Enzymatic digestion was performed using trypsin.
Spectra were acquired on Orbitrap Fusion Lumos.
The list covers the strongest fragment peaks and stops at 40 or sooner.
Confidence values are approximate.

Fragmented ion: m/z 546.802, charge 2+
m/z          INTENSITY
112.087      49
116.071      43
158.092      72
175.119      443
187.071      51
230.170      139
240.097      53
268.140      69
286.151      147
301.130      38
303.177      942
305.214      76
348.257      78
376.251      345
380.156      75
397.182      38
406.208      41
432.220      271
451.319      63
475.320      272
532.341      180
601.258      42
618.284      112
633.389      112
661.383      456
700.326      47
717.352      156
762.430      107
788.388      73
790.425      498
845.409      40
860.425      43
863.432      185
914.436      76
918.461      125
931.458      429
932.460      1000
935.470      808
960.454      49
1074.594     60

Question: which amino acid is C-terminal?
That is arginine (R).

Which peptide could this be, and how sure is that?
(tmtpro)-AVGEEQR
Estimated probability: 99%
Not ruled out: -

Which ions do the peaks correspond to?
R-NH3 immonium	112.087
y1-NH3	158.092
y1	175.119
int GE	187.071
y2-NH3	286.151
y5-NH3(2+)	301.130
y2	303.177
whole tag	305.214
a1	348.257
b1	376.251
y3	432.220
b2	475.320
b3	532.341
y5-NH3	601.258
y5	618.284
a4	633.389
b4	661.383
y6-NH3	700.326
y6	717.352
a5	762.430
b5	790.425

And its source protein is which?
A-kinase anchor protein 12 (Akap12, Q9WTQ5), residues 645 to 651.

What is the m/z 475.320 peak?
m/z: 475.320 | Ion: b2 | Description: the first 2 residues (AV), charge 1+

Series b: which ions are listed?
b1, b2, b3, b4 and b5.